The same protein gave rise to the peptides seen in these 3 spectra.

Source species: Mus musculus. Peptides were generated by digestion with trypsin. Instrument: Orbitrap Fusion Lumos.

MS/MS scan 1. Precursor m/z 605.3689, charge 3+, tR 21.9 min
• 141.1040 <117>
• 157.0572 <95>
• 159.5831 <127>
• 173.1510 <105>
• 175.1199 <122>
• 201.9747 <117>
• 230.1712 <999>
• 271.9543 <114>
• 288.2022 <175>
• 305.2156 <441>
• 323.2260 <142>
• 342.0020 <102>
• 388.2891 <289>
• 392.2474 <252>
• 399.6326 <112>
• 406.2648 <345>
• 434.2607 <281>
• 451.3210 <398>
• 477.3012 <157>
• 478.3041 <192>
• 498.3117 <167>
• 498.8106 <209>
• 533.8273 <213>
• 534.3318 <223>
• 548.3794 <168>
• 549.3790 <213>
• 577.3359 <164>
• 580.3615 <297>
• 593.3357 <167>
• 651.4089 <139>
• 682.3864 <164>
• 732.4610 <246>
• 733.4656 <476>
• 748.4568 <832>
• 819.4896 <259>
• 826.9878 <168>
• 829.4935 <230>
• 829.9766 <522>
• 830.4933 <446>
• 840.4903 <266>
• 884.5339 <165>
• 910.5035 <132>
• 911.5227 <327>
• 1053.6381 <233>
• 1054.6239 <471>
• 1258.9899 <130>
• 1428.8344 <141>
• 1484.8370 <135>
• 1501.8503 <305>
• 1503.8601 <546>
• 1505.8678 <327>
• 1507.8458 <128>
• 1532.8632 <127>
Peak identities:
mz,ion
451.3210,y1
580.3615,y2
651.4089,y3
748.4568,y4
819.4896,y5
434.2607,b1
498.3117,b3 2+
533.8273,b4 2+
682.3864,b7 2+
406.2648,a1
305.2156,tag ion
498.8106,b3 2+ iso1
534.3318,b4 2+ iso1
ID: [TMTpro]-EK[TMTpro]EAPAEK[TMTpro] [0.99]

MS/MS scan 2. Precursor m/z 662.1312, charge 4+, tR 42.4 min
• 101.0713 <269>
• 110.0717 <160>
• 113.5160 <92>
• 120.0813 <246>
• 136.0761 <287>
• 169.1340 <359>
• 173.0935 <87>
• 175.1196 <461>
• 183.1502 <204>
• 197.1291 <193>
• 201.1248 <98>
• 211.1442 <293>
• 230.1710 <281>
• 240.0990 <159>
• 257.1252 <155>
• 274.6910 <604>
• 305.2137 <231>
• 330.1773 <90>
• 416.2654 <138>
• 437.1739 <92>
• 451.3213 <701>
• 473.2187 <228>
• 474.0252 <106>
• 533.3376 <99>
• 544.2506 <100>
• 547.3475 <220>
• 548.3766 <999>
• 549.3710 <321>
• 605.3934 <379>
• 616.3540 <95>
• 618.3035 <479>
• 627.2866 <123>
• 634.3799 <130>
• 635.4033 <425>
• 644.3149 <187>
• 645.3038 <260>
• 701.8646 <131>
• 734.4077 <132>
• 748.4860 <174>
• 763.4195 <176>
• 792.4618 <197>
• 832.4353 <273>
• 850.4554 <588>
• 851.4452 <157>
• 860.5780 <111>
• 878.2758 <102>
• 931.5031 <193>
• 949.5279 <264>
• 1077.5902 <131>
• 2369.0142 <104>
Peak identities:
mz,ion
451.3213,y1
548.3766,y2
274.6910,y2 2+
635.4033,y3
748.4860,y4
547.3475,b2
634.3799,b3
763.4195,b4
850.4554,b5
949.5279,b6
1077.5902,b7
616.3540,b3-H2O
832.4353,b5-H2O
931.5031,b6-H2O
169.1340,int(PV-CO)
183.1502,int(PL-CO)
197.1291,int(PV)
201.1248,int(LS)
211.1442,int(PL)
257.1252,int(QQ)
101.0713,imm(Q)
ID: [TMTpro]-ELSESVQQQSAPVPLISPK[TMTpro] [0.99]

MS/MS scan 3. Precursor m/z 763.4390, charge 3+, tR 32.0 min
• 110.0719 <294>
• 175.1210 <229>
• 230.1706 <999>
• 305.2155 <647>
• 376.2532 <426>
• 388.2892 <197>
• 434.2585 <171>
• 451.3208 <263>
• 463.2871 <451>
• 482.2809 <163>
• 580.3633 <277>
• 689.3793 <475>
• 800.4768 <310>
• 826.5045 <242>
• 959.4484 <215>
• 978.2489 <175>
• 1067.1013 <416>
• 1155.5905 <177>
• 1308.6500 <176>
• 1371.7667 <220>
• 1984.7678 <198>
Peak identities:
mz,ion
451.3208,y1
580.3633,y2
826.5045,y4
800.4768,y8 2+
376.2532,b1
463.2871,b2
689.3793,b4
305.2155,tag ion
ID: [TMTpro]-ASPEPEK[TMTpro]DFVEK[TMTpro] [0.99]

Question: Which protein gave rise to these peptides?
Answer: Protein kinase C binding protein 1 (Zmynd8, Q80Y82).

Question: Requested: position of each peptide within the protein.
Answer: ELSESVQQQSAPVPLISPK (557-575), ASPEPEKDFVEK (693-704), EKEAPAEK (1142-1149).

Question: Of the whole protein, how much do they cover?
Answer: In residues: 39 of 1255, or 3%.